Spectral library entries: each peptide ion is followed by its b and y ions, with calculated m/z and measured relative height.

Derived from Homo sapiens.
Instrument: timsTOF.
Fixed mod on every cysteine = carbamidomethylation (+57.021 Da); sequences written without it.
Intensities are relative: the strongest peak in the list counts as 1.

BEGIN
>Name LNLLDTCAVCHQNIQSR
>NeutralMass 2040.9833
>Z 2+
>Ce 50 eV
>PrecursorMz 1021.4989
Mass | I | assignment
341.218 | 0.103 | b3
390.210 | 1.000 | y3
569.329 | 0.793 | b5
617.337 | 0.621 | y5
745.395 | 0.287 | y6
882.454 | 0.724 | y7
901.445 | 0.919 | b8
1042.485 | 0.701 | y8
1141.553 | 0.667 | y9
1212.590 | 0.287 | y10
1297.603 | 0.425 | b11
1425.661 | 0.529 | b12
1473.669 | 0.563 | y12
1588.695 | 0.207 | y13
END

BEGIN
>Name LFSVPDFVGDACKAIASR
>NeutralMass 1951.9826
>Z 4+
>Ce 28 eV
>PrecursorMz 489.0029
Mass | I | assignment
447.260 | 0.372 | b4
496.253 | 1.000 | y9++
574.298 | 0.611 | y11++
705.346 | 0.761 | y13++
991.499 | 0.168 | y9
1048.520 | 0.593 | y10
END

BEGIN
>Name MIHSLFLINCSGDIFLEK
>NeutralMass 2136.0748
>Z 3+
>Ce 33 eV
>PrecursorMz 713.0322
Mass | I | assignment
276.155 | 0.492 | y2
382.191 | 0.604 | b3
389.239 | 0.604 | y3
469.223 | 0.634 | b4
534.755 | 0.687 | y9++
535.297 | 0.620 | b9++
536.308 | 0.575 | y4
582.307 | 0.433 | b5
591.777 | 0.358 | y10++
615.312 | 0.821 | b10++
649.392 | 0.067 | y5
658.828 | 0.821 | b11++
704.861 | 0.679 | y12++
729.375 | 0.560 | b6
764.419 | 0.231 | y6
801.394 | 0.724 | b14++
821.440 | 0.194 | y7
842.459 | 0.828 | b7
908.472 | 1.000 | y8
955.543 | 0.336 | b8
1003.524 | 0.269 | y17++
1068.503 | 0.373 | y9
1069.586 | 0.410 | b9
1182.546 | 0.687 | y10
END